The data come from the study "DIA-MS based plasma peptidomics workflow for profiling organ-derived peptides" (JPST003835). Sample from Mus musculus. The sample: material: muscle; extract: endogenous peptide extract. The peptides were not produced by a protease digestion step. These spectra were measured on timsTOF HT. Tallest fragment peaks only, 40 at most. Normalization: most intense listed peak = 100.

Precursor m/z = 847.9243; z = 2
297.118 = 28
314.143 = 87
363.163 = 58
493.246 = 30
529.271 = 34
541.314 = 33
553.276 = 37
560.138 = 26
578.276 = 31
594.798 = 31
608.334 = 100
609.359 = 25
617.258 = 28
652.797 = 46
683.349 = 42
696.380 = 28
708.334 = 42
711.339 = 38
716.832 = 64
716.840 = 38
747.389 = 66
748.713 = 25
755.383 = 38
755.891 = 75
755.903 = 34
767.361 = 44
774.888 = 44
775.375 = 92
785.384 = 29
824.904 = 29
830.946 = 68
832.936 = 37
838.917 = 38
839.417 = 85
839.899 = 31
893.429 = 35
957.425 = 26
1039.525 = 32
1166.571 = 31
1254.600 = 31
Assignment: GQQKSQQQSSFSQVK
Posterior probability: 90%
Calculated mass: 1693.8384 Da; Precursor error: -2.5 ppm; Matched intensity: 39%; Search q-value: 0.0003; Residues the ladder does not order: G1-Q2, K4-S5, Q8-S10, F11-K15
Peaks accounted for: 608.334 y5 | 314.143 b3 | 839.417 precursor-NH3(2+) | 716.832 b13-NH3(2+) | 363.163 int(FSQ) | 652.797 b12-NH3(2+) | 838.917 precursor-H2O(2+) | 755.383 y13(2+) | 893.429 y8-NH3 | 529.271 b5 | 1166.571 y10 | 785.384 b7 | 297.118 b3-NH3